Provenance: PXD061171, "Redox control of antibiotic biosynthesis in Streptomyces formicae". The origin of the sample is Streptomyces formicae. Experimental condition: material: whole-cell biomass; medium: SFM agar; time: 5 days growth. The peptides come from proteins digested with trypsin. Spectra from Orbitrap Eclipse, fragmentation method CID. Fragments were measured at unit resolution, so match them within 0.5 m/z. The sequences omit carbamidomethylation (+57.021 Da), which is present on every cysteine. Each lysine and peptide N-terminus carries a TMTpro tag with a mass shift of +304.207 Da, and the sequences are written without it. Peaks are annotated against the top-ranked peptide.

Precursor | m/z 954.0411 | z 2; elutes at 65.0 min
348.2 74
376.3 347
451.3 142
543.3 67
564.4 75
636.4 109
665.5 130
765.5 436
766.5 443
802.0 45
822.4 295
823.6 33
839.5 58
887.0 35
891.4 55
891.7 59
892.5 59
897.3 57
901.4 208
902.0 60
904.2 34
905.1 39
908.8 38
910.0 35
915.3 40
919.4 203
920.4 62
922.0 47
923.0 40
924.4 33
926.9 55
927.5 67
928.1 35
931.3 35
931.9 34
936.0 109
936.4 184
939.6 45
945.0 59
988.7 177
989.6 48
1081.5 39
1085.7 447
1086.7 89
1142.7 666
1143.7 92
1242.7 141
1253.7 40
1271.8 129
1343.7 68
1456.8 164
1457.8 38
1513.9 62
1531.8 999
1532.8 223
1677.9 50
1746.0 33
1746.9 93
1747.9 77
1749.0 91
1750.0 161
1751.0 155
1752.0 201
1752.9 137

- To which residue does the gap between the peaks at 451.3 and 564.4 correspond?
  Spacing 113.1 -> leucine or isoleucine (L/I), residue mass 113.1.

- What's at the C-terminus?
  Lysine (K)

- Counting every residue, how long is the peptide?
  It contains 12 residues.

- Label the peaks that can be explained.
  451.3 y1; 564.4 y2; 665.5 y3; 988.7 y6; 1085.7 y7; 543.3 y7^2; 1142.7 y8; 1271.8 y9; 1531.8 y11; 766.5 y11^2; 376.3 b1; 636.4 b3; 765.5 b4; 822.4 b5; 919.4 b6; 1242.7 b9; 1343.7 b10; 1456.8 b11; 1253.7 y9-H2O; 1513.9 y11-H2O; 901.4 b6-H2O; 348.2 a1; 945.0 p-H2O^2; 823.6 b5+i; 920.4 b6+i; 989.6 y6+i; 1086.7 y7+i; 1143.7 y8+i; 1457.8 b11+i; 1532.8 y11+i

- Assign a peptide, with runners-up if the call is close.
  APYEGPPPETLK (99%)

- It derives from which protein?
  Putative Zinc-containing dehydrogenase (KY5_6962, A0A291QJI8), residues 365 to 376.